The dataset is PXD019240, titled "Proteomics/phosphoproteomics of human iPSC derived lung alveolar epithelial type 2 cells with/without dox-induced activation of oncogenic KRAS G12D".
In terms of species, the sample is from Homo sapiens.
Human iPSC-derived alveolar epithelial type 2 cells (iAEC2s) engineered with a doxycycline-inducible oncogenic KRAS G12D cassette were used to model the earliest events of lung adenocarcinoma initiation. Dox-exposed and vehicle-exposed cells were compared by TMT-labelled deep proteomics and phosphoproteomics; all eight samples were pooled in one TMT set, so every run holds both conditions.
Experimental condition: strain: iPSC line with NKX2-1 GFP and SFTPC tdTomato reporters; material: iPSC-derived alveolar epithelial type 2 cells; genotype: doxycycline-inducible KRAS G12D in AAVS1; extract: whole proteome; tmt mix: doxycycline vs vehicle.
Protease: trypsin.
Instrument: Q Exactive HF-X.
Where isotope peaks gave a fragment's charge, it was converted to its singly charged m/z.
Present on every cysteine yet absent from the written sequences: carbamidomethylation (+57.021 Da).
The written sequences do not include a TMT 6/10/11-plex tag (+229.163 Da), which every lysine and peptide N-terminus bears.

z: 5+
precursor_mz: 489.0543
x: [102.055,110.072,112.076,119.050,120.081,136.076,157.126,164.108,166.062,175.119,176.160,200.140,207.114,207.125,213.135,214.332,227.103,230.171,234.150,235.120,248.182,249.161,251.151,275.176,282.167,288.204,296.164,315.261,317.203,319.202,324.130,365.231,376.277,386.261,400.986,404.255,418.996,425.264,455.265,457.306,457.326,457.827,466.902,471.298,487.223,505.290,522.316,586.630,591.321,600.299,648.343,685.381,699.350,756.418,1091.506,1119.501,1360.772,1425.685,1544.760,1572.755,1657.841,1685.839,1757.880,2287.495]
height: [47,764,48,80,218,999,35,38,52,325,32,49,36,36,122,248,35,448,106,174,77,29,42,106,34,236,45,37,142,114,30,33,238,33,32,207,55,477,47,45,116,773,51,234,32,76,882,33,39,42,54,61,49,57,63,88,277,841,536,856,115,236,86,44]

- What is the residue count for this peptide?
  18 residues long.

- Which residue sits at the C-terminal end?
  R, that is, arginine.

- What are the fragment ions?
  imm(E) at 102.055, imm(H) at 110.072, imm(F) at 120.081, imm(Y) at 136.076, y1+ at 175.119, internal PH-CO at 207.125, y3++ at 213.135, internal PE at 227.103, whole tag at 230.171, internal PH at 235.120, internal HL at 251.151, y2+ at 288.204, b3++ at 296.164, b1+ at 317.203, internal HGE at 324.130, y3+ at 425.264, y4-NH3+ at 505.290, y4+ at 522.316, b3+ at 591.321, b8++ at 600.299, b4+ at 648.343, y5+ at 685.381, y6+ at 756.418, b10+ at 1425.685, a11+ at 1544.760, b11+ at 1572.755, a12+ at 1657.841, b12+ at 1685.839

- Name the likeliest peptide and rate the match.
  SHHGEHERPEFIAYPHLR - 99%

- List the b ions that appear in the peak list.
  b1, b3, b4, b8, b10, b11 and b12.